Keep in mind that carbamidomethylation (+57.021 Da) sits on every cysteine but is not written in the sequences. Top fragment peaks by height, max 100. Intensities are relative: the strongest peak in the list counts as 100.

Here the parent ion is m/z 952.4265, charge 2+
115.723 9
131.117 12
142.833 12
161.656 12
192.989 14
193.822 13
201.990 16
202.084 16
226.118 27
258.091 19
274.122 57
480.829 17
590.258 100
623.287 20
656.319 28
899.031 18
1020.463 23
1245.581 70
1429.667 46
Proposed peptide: LCNSPSPQMNGKPCEGK
Confidence in the match: 90%
Modifications: only the fixed ones
Error: -0.1 ppm
Cleavages seen: 5 of 16
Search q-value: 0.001
Ions assigned:
202.084: internal-NS
226.118: internal-PQ
258.091: internal-PC
274.122: b(2)+
590.258: y(5)+
623.287: y(11)++
656.319: internal-PQMNGK
1020.463: y(9)+
1245.581: y(11)+
1429.667: y(13)+

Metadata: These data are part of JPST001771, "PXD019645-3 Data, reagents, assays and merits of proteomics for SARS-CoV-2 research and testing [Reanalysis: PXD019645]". The study provides deep proteomes of cell line models used in SARS-CoV-2 research (Calu-3, Caco-2, ACE2-transfected A549, Vero E6) and follows proteome changes upon SARS-CoV-2 infection of Vero E6 cells. It also builds spectral libraries for DIA and PRM assays of viral proteins. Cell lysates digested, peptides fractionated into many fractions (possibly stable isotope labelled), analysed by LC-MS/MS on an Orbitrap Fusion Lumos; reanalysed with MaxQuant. Conditions of this sample: material: cells. Protease used: trypsin. The data come from Orbitrap Fusion Lumos.